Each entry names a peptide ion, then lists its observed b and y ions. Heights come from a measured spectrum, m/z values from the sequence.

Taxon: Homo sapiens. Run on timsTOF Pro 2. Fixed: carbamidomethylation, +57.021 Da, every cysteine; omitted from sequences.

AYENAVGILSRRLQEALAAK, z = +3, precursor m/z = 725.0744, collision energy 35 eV
1051.59,18 y19++ | 1014.06,55 b19++ | 978.54,75 b18++ | 970.06,85 y18++ | 943.02,69 b17++ | 931.49,100 b9 | 905.54,65 y17++ | 886.48,64 b16++ | 848.52,73 y16++ | 818.40,36 b8
786.44,40 b14++ | 763.46,58 y14++ | 722.41,65 b13++ | 549.23,66 b5 | 478.19,44 b4 | 473.31,66 y5 | 364.15,66 b3 | 218.15,81 y2

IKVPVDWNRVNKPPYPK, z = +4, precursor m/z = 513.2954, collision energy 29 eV
855.46,64 y14++ | 806.93,36 y13++ | 773.95,15 b13++ | 757.40,100 y12++ | 729.43,23 y6 | 699.89,45 y11++ | 652.40,18 b6 | 606.85,34 y10++ | 601.33,40 y5 | 537.38,19 b5
504.28,26 y4 | 341.25,40 b3 | 301.17,38 y5++ | 244.17,29 y2 | 242.19,25 b2

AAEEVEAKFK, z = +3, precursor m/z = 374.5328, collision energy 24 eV
850.47,51 y7 | 721.42,46 y6 | 622.36,32 y5 | 525.78,86 y9++ | 493.31,100 y4 | 422.28,11 y3 | 294.18,80 y2

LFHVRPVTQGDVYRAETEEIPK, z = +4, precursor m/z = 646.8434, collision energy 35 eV
1334.70,41 y11 | 1114.56,43 b19++ | 1050.04,28 b18++ | 1044.54,100 y18++ | 985.52,45 b17++ | 966.49,30 y17++ | 916.46,64 y8 | 868.43,69 y15++ | 753.88,22 y13++ | 675.37,10 b12++
667.85,37 y11++ | 653.39,38 b5 | 625.84,63 b11++ | 618.32,67 y10++ | 539.81,59 b9++ | 497.29,48 b4 | 486.29,45 y4 | 475.78,46 b8++ | 398.22,49 b3 | 357.25,45 y3
327.20,72 b5++ | 244.17,38 y2

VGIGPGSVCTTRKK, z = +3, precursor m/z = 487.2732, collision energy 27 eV
1190.63,27 y11 | 1133.61,39 y10 | 1036.56,37 y9 | 892.50,39 y7 | 793.43,39 y6 | 680.87,100 y13++ | 652.36,65 y12++ | 633.40,28 y5 | 595.82,72 y11++ | 567.31,67 y10++
532.36,35 y4 | 397.22,57 y6++

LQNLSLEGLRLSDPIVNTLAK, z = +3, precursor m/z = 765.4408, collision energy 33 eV
1091.12,51 y20++ | 1074.60,32 b20++ | 1057.59,17 y10 | 1027.09,100 y19++ | 970.56,26 y9 | 970.06,56 y18++ | 968.54,34 b9 | 932.02,51 b17++ | 913.52,49 y17++ | 870.01,35 y16++
855.53,35 y8 | 855.46,36 b8 | 813.46,44 y15++ | 798.44,39 b7 | 748.94,23 y14++ | 669.39,41 b6 | 663.89,58 y12++ | 662.88,55 b12++ | 619.37,47 b11++ | 562.82,46 b10++
556.31,43 b5 | 546.32,39 y5 | 469.28,46 b4 | 356.19,41 b3 | 242.15,25 b2

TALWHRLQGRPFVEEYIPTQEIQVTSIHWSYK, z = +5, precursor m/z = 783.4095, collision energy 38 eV
1490.76,11 y12 | 1446.76,24 b24++ | 1333.20,24 b22++ | 1276.66,11 b21++ | 1248.64,18 y10 | 1120.58,22 y9 | 1097.58,14 b18++ | 1049.06,100 b17++ | 1021.51,53 y8 | 992.51,37 b16++
920.46,7 y7 | 910.98,24 b15++ | 908.97,33 y15++ | 878.50,3 b7 | 846.46,16 b14++ | 833.43,9 y6 | 809.91,25 y13++ | 765.42,6 b6 | 732.40,24 b12++ | 720.35,21 y5
681.36,35 y11++ | 511.26,25 y8++ | 472.26,28 b4 | 417.22,35 y6++ | 383.21,34 b6++ | 310.18,27 y2

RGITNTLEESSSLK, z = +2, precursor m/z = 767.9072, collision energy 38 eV
1388.70,27 b13 | 1275.62,76 b12 | 1107.55,50 y10 | 1101.55,77 b10 | 1014.52,44 b9 | 993.51,50 y9 | 892.46,44 y8 | 885.48,86 b8 | 779.38,44 y7 | 756.44,40 b7
650.34,50 y6 | 643.35,78 b6 | 542.30,72 b5 | 521.29,87 y5 | 434.26,100 y4 | 428.26,91 b4

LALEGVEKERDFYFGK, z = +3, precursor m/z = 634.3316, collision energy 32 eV
1474.73,11 y12 | 1318.64,18 y10 | 1061.51,7 y8 | 894.45,80 y15++ | 877.94,33 b15++ | 858.93,100 y14++ | 849.43,42 b14++ | 802.39,64 y13++ | 776.36,23 y6 | 775.90,34 b13++
737.87,100 y12++ | 709.36,19 y11++ | 661.33,27 y5 | 659.82,36 y10++ | 620.83,33 b11++ | 595.30,37 y9++ | 531.26,43 y8++ | 514.27,9 y4 | 484.28,35 b5 | 466.73,38 y7++
427.26,33 b4 | 351.20,63 y3 | 298.21,26 b3